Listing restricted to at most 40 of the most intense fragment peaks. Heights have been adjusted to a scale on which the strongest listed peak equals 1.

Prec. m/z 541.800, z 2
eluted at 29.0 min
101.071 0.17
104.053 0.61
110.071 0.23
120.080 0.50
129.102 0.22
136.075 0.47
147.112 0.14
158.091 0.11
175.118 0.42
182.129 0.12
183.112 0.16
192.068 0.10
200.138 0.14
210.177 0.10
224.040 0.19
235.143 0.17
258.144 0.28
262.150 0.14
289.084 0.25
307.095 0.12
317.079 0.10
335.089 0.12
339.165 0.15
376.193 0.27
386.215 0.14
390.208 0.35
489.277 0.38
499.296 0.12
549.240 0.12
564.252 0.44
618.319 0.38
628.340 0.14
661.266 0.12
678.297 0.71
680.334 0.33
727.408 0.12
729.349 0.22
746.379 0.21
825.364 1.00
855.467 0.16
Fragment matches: 175.118 -> y1, 386.215 -> y3, 499.296 -> y4, 628.340 -> y5, 727.408 -> y6, 855.467 -> y7, 158.091 -> y1-NH3, 339.165 -> b3-NH3, 101.071 -> a1, 200.138 -> a2
ID: QVQVELPNR (almost certain, 99%)
Chemical formula: C46H79N15O15; Observed mass: 1081.585 Da

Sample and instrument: Digestion enzyme: trypsin. The peptides were measured on Q Exactive HF.